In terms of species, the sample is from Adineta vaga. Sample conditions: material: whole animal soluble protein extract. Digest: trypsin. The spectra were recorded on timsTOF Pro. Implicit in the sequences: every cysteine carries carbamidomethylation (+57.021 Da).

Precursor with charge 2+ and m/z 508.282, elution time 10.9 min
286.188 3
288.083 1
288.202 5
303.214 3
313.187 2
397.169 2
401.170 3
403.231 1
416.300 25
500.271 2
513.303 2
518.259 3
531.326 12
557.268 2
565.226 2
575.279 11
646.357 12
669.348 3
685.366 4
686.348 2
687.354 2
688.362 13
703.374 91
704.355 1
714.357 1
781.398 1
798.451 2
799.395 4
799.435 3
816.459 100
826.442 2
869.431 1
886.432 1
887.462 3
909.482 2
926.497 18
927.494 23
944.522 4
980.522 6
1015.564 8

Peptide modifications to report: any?
Negative.

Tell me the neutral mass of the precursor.
Applying (m/z − 1.00728) × 2 yields 1014.549 Da.

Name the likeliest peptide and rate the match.
1. AQLGDDIRK (near certain, 99%)

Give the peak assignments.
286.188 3 y2-NH3
288.083 1 internal GDD
288.202 5 none
303.214 3 y2
313.187 2 b3
397.169 2 none
401.170 3 internal LGDD
403.231 1 none
416.300 25 y3
500.271 2 none
513.303 2 none
518.259 3 none
531.326 12 y4
557.268 2 none
565.226 2 none
575.279 11 none
646.357 12 y5
669.348 3 none
685.366 4 y6-H2O
686.348 2 y6-NH3
687.354 2 none
688.362 13 none
703.374 91 y6
704.355 1 none
714.357 1 none
781.398 1 none
798.451 2 y7-H2O
799.395 4 none
799.435 3 y7-NH3
816.459 100 y7
826.442 2 none
869.431 1 none
886.432 1 none
887.462 3 none
909.482 2 none
926.497 18 y8-H2O
927.494 23 y8-NH3
944.522 4 y8
980.522 6 none
1015.564 8 none

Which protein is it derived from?
PB1 domain-containing protein (XAT740_LOCUS2970, A0A813SV89, Adineta ricciae), residues 29 to 37; the same sequence is also encoded elsewhere (other genes: 10).